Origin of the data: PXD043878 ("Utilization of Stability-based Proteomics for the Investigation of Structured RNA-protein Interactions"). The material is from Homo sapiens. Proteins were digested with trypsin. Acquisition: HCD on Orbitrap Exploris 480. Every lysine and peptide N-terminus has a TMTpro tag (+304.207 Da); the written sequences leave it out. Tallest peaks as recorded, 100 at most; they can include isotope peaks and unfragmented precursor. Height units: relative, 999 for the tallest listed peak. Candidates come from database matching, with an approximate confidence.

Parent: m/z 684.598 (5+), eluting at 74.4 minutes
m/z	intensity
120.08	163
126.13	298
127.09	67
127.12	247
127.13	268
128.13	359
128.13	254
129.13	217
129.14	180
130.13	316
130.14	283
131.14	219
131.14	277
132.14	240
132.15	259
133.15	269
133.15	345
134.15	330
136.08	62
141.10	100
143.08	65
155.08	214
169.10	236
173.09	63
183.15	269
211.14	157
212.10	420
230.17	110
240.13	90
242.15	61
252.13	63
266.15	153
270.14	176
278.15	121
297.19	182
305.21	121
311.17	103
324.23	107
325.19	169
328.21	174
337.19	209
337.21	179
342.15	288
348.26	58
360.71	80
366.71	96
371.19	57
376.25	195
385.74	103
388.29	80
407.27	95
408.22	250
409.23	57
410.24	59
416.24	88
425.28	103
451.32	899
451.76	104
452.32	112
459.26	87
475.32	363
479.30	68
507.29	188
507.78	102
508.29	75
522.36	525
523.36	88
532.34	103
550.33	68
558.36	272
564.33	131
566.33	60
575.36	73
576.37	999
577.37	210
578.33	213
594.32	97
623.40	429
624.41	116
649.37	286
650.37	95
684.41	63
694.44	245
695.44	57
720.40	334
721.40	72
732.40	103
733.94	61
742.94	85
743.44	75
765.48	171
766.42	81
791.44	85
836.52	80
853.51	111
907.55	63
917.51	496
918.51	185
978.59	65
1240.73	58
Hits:
  AVTPPM[Oxidation]PLLTPATPGGLPPAAAVAAAAATAK, 0.90
Modified residues: oxidation on M6; Elemental formula: C143[13C]14H262N34[15N]4O43S; Calculated monoisotopic mass: 3417.9555 Da; Share of listed intensity explained: 73%; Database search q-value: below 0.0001; Source protein: Poly(U)-binding-splicing factor PUF60 (PUF60, Q9UHX1); Residues: 302-332; Organism: Homo sapiens; Stretches of unproven order: P4-M6, P7-L9, T10-L17, P18-V23
Fragment annotation:
reporter: 126.13
reporter: 127.12
reporter: 127.13
reporter: 128.13
reporter: 128.13
reporter: 129.13
reporter: 129.14
reporter: 130.13
reporter: 130.14
reporter: 131.14
reporter: 131.14
reporter: 132.14
reporter: 132.15
reporter: 133.15
reporter: 133.15
reporter: 134.15
int PGG: 212.10
int PAA: 240.13
int AAV: 242.15
int TPA-H2O: 252.13
int PPA: 266.15
int TPA: 270.14
tag ion: 305.21
int PAAA: 311.17
int PLL: 324.23
int PGGL: 325.19
int PPAA: 337.19
int PPM[Oxidation]: 342.15
a1: 348.26
int TPAT: 371.19
b1: 376.25
int PPAAA: 408.22
int PPAAA isotope: 409.23
int PAAAV: 410.24
int PLLT: 425.28
y1: 451.32
y1 isotope: 452.32
b2: 475.32
int PPAAAV: 507.29
int PPAAAV isotope: 508.29
y2: 522.36
y2 isotope: 523.36
b3-H2O: 558.36
b3: 576.37
b3 isotope: 577.37
y3: 623.40
y3 isotope: 624.41
y4: 694.44
y4 isotope: 695.44
y14-H2O 2+: 733.94
y14 2+: 742.94
y14 2+ isotope: 743.44
y5: 765.48
y6: 836.52
b6-CH4SO: 853.51
y7: 907.55
b6: 917.51
b6 isotope: 918.51
y8: 978.59
b9: 1240.73